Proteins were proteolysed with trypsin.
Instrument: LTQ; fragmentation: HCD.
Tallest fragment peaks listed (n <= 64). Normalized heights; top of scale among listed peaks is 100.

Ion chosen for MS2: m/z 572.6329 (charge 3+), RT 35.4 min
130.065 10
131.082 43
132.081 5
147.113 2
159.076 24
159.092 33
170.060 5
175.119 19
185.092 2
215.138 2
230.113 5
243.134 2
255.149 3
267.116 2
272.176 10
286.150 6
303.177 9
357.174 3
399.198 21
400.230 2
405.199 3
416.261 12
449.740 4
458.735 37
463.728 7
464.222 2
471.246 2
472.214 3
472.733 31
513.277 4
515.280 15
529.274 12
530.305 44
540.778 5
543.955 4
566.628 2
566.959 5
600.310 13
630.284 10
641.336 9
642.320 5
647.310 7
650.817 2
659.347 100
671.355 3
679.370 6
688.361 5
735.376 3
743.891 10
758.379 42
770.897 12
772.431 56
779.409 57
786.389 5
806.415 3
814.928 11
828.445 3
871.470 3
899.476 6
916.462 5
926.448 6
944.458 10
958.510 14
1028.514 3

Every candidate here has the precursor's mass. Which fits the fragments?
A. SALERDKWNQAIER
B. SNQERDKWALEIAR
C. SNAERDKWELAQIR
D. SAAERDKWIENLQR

D, sequence SAAERDKWIENLQR. Count of matched b and y ions: 6 for A, 2 for B, 4 for C and 19 for D.

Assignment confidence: confident
Matched peaks:
mz,ion
131.082,a2+
159.076,b2+
159.092,imm. W
175.119,y1+
215.138,internal-IE-CO
230.113,b3+
243.134,internal-IE
286.150,y2-NH3+
303.177,y2+
357.174,internal-IEN
400.230,internal-RDK
416.261,y3+
463.728,b8-H2O++
464.222,b8-NH3++
471.246,y7-NH3++
472.214,internal-AERD
472.733,b8++
513.277,y4-NH3+
529.274,b9++
530.305,y4+
566.628,precursor-H2O+++
566.959,precursor-NH3+++
630.284,b6+
641.336,y5-H2O+
642.320,y5-NH3+
650.817,b11++
659.347,y5+
679.370,y10++
735.376,y11-NH3++
743.891,y11++
758.379,b7+
770.897,y12-NH3++
772.431,y6+
779.409,y12++
806.415,y13-NH3++
814.928,y13++
916.462,a8+
926.448,b8-H2O+
944.458,b8+
958.510,y7+